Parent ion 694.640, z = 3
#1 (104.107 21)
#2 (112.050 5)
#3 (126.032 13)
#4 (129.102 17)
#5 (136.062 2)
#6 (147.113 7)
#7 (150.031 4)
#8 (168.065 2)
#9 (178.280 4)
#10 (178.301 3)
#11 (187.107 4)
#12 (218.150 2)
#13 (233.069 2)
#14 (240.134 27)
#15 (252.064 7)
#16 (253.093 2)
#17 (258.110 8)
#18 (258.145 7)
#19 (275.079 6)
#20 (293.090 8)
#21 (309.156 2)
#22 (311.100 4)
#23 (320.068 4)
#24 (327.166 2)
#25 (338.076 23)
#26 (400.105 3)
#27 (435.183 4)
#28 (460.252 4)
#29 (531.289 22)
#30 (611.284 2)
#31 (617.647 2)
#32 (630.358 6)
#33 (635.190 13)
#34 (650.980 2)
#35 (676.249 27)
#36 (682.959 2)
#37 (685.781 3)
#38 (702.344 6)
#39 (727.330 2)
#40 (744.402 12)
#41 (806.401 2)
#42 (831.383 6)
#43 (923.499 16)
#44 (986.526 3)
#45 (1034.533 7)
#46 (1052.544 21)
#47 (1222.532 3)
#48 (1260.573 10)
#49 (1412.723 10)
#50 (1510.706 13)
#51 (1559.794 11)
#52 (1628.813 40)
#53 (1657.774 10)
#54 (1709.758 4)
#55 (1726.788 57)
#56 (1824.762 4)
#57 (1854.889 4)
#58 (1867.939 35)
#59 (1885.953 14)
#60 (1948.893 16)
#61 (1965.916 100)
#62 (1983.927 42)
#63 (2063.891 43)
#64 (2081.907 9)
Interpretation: EKS[Phospho]FGSRGS[Phospho]LENVANQAK - fair, 65%; alternatively EKS[Phospho]FGS[Phospho]RGSLENVANQAK - speculative, 30%
Species: Exaiptasia diaphana
Precursor neutral mass: 2080.898 Da
Peaks accounted for (best match): 129.10 [y1-H2O]; 147.11 [y1]; 218.15 [y2]; 240.13 [b2-H2O]; 258.15 [b2]; 327.17 [b3-H3PO4]; 460.25 [y4]; 531.29 [y5]; 630.36 [y6]; 744.40 [y7]; 986.53 [y9]; 1412.72 [y14-H3PO4]; 1510.71 [y14]; 1559.79 [y15-H3PO4]; 1657.77 [y15]; 1726.79 [y16-H3PO4]; 1824.76 [y16]; 1854.89 [y17-H3PO4]; 2081.91 [prec]

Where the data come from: This one is from Exaiptasia diaphana. The sample: material: whole anemones; extract: TiO2 phosphopeptide enrichment after high pH fractionation. Digest: trypsin. Charge deconvolution was applied to those fragments whose charge was readable.